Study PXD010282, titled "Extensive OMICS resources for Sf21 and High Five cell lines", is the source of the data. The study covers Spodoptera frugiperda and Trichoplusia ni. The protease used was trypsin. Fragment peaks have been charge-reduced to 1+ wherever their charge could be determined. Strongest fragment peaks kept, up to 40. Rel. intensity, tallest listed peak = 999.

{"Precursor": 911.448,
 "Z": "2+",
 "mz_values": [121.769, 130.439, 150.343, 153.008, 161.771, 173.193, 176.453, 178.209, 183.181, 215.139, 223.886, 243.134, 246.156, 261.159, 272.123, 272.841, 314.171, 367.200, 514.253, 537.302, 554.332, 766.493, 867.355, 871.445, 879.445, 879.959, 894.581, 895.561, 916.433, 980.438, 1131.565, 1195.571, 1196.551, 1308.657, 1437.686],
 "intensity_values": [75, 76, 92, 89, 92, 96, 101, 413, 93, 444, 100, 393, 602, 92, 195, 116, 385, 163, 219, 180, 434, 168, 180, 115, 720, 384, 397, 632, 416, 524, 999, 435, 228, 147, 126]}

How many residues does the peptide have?
Residue count: 16.

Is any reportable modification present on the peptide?
Yes. The peptide carries the following: oxidation on M13.

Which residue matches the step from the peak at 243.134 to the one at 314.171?
With a residue mass of 71.037, alanine (A) matches the gap of 71.037.

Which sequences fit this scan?
1. ELAAEISKLETEM[Oxidation]DAR: 99%

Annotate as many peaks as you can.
{"246.16": "y2+", "867.36": "y7+", "980.44": "y8+", "1195.57": "y10+", "1308.66": "y11+", "1437.69": "y12+", "243.13": "b2+", "314.17": "b3+", "514.25": "b5+", "1131.57": "y10-CH4SO+", "367.20": "b4-H2O+", "215.14": "a2+", "272.12": "AAE internal"}

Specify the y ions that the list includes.
y2, y7, y8, y10, y11 and y12.

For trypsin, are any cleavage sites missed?
It contains 1, located after K8.